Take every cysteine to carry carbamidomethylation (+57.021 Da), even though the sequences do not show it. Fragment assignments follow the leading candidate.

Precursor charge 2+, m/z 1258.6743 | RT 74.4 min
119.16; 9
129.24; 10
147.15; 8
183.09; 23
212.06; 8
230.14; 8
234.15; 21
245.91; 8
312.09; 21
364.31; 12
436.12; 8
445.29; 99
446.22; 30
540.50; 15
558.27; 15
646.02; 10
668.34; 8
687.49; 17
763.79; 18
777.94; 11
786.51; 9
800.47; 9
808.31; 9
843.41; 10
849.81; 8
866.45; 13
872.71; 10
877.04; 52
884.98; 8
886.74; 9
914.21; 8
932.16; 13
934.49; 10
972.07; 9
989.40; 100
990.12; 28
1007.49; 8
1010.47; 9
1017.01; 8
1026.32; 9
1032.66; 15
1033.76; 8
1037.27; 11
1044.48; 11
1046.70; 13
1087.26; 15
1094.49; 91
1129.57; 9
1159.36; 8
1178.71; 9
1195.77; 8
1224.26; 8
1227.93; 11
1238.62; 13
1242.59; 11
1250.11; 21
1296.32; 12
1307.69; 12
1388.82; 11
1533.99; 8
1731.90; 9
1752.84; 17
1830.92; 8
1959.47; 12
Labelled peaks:
mz,ion
147.15,y1 +K
234.15,y2 +S
445.29,y4 +PN
558.27,y5 +L
687.49,y6 +E
786.51,y7 +V
1032.66,y9 +VF
1388.82,y13
763.79,y14++ +H
989.40,y18++
1094.49,y20++ +PL
540.50,b5
129.24,y1-H2O
183.09,b2-H2O
312.09,b3-H2O
446.22,y4 iso1
1033.76,y9 iso1
Sequence: VTEPLPQPEHGVTVVFVELPNSK
Confidence: firm
Modified residues: none
Calculated monoisotopic mass: 2515.3322 Da
Mass error: +0.7 ppm
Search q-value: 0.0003
Protein's organism: Methylorubrum extorquens
Observed mass: 2515.334 Da

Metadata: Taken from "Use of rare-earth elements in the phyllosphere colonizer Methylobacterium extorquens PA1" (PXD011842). Source species: Methylorubrum extorquens PA1. Sample details: strain: PA1; material: bacterial cells. Enzyme used for proteolysis: trypsin. Spectra from Orbitrap Fusion, fragmentation method HCD. Fragment m/z values are accurate only to about 0.5.